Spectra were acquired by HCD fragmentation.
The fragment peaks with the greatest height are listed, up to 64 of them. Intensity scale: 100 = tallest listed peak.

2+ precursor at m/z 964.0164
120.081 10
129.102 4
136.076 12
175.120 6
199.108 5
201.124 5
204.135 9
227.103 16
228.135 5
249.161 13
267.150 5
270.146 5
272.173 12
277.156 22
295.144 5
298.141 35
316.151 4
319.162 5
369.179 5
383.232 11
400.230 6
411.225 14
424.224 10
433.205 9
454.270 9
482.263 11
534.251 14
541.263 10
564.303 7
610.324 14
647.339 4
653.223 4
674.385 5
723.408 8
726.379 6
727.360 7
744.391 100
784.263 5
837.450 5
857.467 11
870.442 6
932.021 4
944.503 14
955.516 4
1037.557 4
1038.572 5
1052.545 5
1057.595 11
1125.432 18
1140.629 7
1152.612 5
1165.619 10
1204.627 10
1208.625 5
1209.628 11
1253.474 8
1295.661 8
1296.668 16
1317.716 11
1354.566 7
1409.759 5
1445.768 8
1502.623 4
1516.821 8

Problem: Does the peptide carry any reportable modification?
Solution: Yep: oxidation on M8.

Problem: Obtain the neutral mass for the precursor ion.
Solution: In daltons, 1926.018, from (m/z − 1.00728) × 2.

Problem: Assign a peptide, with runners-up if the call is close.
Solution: PEALAQLM(ox)LSIPLTNDGK
Posterior probability: 99%

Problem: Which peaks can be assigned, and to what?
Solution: 744.391 -> y(7)+ | 298.141 -> b(3)+ | 227.103 -> b(2)+ | 534.251 -> y(5)+ | 944.503 -> y(9)+ | 610.324 -> b(6)+ | 411.225 -> b(4)+ | 383.232 -> a(4)+ | 1317.716 -> y(12)+ | 1057.595 -> y(10)+ | 482.263 -> b(5)+ | 857.467 -> y(8)+ | 541.263 -> internal-PLTND | 1204.627 -> y(11)+ | 1165.619 -> b(11)-H2O+ | 433.205 -> y(4)+ | 204.135 -> y(2)+ | 454.270 -> a(5)+ | 1445.768 -> y(13)+ | 723.408 -> b(7)+ | 1516.821 -> y(14)+ | 727.360 -> y(7)-NH3+ | 1140.629 -> y(11)-CH4SO+ | 870.442 -> b(8)+ | 726.379 -> y(7)-H2O+ | 270.146 -> a(3)+ | 1052.545 -> b(10)-H2O+ | 201.124 -> internal-LS | 319.162 -> y(3)+ | 199.108 -> a(2)+ | 647.339 -> y(6)+ | 932.021 -> parent-CH4SO++ | 129.102 -> y(1)-H2O+

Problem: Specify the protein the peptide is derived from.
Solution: DCC-interacting protein 13-beta (APPL2, Q8NEU8), residues 622 to 639.

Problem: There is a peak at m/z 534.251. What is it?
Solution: The peak at m/z 534.251 is y(5)+: the last 5 residues (TNDGK), charge 1+.

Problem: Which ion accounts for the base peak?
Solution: m/z: 744.391 | Ion: y(7)+ | Description: the last 7 residues (PLTNDGK), charge 1+

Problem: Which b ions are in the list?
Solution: b2, b3, b4, b5, b6, b7 and b8.